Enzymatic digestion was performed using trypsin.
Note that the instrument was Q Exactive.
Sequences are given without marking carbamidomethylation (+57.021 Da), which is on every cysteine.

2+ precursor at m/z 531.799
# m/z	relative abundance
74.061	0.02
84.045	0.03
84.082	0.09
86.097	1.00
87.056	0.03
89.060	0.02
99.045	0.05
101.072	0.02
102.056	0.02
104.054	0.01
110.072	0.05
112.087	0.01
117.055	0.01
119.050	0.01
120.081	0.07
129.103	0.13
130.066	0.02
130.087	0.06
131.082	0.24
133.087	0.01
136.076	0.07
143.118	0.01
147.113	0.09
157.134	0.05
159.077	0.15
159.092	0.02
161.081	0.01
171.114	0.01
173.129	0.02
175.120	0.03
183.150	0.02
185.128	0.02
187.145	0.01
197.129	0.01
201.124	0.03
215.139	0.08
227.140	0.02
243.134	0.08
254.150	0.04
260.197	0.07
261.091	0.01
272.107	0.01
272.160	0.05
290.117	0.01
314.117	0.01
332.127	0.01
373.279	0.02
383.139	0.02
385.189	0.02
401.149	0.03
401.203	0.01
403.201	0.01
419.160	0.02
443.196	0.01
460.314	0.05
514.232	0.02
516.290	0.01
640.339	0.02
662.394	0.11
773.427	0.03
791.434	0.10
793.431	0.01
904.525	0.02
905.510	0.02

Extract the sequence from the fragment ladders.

Precursor record: m/z 531.799 | charge 2+ | neutral mass 1061.583 Da.

y ions read from the C-terminal end; the starting point is water plus a proton (19.018):
y1 147.113: +128.095 = K
y2 260.197: +113.084 = L/I
y3 373.279: +113.082 = L/I
y4 460.314: +87.035 = S
y6 662.394: +202.080 = possibly A + M, or T + T
y7 791.434: +129.040 = E
y8 904.525: +113.091 = L/I
Going from the last y ion to the whole peptide (MH+): 158.07 = possibly A + S, or G + T

Stepping through the b ions from the N-terminus, beginning from a proton (1.007):
b2 159.077: +158.070 = possibly A + S, or G + T
b3 272.160: +113.083 = L/I
b4 401.203: +129.043 = E

The steps fix [158.070]LE[202.080]SLLK, where a mass stands for residues that they leave open. Any L could be I.

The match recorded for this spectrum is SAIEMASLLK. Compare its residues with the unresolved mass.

- SA: calculated 158.069, observed 158.070
- MA: calculated 202.078, observed 202.080
Calculated mass 1061.579 Da; observed 1061.583 Da.

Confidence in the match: firm
Fragment matches:
y1	147.11
y2	260.20
y3	373.28
y4	460.31
y6	662.39
y7	791.43
y8	904.53
b2	159.08
b3	272.16
b4	401.20
y1-H2O	129.10
y1-NH3	130.09
y7-H2O	773.43
b3-H2O	254.15
b5-H2O	514.23
a2	131.08
internal-AI-CO	157.13
internal-SL-CO	173.13
internal-AI	185.13
internal-SL	201.12
internal-IE-CO	215.14
internal-IE	243.13
internal-EM	261.09
internal-MAS-H2O	272.11
internal-MAS	290.12
internal-EMA-H2O	314.12
internal-EMA	332.13
internal-MASL	403.20
internal-EMAS	419.16
E-H2O immonium	84.05
K-NH3 immonium	84.08
L/I immonium	86.10
E immonium	102.06
M immonium	104.05